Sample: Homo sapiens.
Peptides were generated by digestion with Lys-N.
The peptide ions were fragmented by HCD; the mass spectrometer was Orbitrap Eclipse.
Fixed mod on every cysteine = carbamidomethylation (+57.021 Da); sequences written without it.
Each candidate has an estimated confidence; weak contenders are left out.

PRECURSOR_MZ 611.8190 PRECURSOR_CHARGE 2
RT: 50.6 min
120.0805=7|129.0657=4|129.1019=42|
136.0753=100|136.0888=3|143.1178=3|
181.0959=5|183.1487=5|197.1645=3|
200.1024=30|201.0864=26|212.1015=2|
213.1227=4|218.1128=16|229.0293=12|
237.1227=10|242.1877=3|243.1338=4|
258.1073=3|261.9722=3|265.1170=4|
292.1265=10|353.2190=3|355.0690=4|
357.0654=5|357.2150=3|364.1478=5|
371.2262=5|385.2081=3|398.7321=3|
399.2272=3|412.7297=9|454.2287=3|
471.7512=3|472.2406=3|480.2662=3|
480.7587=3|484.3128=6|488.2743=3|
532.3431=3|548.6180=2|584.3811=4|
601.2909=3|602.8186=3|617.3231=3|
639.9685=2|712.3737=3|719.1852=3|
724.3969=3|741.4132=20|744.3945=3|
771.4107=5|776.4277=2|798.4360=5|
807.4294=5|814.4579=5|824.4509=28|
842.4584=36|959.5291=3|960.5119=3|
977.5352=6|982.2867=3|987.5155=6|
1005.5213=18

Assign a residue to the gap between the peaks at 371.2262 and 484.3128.
Gap of 113.0866 observed, consistent with residue mass 113.0841 for leucine or isoleucine (L/I).

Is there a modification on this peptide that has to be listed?
No, none to report.

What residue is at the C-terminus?
Residue: alanine (A).

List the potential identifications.
KLELEQTYQA
Estimated confidence: 0.99

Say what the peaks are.
218.1128	y2
242.1877	b2
371.2262	b3
484.3128	b4
741.4132	b6
842.4584	b7
1005.5213	b8
200.1024	y2-H2O
201.0864	y2-NH3
364.1478	y3-NH3
353.2190	b3-H2O
824.4509	b7-H2O
412.7297	b7-H2O²⁺
987.5155	b8-H2O
602.8186	precursor-H2O²⁺
237.1227	internal TY-CO
243.1338	internal LE
258.1073	internal EQ
265.1170	internal TY
292.1265	internal YQ
472.2406	internal LEQT
136.0753	Imm-Y

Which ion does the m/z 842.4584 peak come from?
The ion at m/z 842.4584 is b7, corresponding to the first 7 residues (KLELEQT), charge 1+.

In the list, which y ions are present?
y2.

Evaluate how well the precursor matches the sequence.
By calculation the m/z is 611.8193, which means an error of -0.5 ppm.

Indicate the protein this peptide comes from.
Lamin-B2 (LMNB2, Q03252), residues 275 to 284.